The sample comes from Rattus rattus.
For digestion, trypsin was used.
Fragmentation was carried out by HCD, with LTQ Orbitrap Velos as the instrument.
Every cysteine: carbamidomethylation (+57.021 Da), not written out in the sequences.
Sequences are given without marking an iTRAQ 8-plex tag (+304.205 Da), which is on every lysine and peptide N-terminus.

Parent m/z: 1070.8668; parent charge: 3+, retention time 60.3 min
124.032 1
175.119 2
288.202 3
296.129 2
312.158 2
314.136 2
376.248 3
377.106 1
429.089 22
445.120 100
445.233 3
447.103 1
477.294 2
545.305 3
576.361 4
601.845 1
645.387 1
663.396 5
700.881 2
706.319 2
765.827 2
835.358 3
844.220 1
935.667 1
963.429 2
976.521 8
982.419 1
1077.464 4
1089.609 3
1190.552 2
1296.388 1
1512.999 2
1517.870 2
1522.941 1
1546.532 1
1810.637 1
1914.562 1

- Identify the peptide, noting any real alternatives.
  ATVSPTDILSEISECLINQECEEIR (prob. 99%)

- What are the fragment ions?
  175.12: y1+ +R
288.20: y2+ +I
706.32: y5+ +CEE
835.36: y6+ +E
963.43: y7+ +Q
1077.46: y8+ +N
1190.55: y9+ +I
376.25: b1+ +A
477.29: b2+ +T
576.36: b3+ +V
663.40: b4+ +S
976.52: b7+ +PTD
1089.61: b8+ +I
645.39: b4-H2O+
314.14: int. PTD
377.11: int. SEC